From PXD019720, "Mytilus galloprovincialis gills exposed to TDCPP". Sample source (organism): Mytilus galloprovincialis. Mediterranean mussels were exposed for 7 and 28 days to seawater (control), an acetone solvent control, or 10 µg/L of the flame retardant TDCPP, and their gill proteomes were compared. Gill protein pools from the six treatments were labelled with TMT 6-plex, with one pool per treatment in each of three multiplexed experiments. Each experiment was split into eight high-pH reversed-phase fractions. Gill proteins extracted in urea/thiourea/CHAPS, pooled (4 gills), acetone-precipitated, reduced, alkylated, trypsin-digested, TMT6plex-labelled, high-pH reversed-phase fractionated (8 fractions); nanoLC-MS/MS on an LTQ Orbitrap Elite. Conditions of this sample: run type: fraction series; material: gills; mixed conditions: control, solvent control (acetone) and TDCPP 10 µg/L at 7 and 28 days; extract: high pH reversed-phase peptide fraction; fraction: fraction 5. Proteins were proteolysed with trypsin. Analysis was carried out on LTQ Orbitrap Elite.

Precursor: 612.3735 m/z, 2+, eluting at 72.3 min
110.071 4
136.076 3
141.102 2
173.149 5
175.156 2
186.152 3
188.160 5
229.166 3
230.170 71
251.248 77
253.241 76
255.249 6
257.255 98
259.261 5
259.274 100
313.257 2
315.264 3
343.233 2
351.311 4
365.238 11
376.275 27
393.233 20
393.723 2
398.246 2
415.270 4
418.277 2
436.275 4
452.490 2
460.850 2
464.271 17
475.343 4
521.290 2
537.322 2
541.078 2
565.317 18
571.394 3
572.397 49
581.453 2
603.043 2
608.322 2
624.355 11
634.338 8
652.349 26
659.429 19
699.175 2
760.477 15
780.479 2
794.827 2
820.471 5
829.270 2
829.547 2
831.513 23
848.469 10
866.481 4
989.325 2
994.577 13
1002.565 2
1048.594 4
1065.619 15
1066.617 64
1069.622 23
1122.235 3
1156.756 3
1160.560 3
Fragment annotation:
m/z 376.275: y1
m/z 475.343: y2
m/z 572.397: y3
m/z 659.429: y4
m/z 760.477: y5
m/z 831.513: y6
m/z 393.233: b1
m/z 464.271: b2
m/z 565.317: b3
m/z 652.349: b4
m/z 848.469: b6
m/z 634.338: b4-18
m/z 365.238: a1
m/z 436.275: a2
m/z 537.322: a3
m/z 624.355: a4
m/z 820.471: a6
m/z 136.076: Imm-Y
m/z 230.170: whole tag
Proposed peptide: (+229.16)-YATSPVK(+229.16), probability 99%
Chemical formula: C51[13C]8H96N10[15N]2O15
Theoretical neutral mass: 1222.7327 Da
Explained intensity: 38%
Protein's organism: Mytilus galloprovincialis
Neutral mass: 1222.732 Da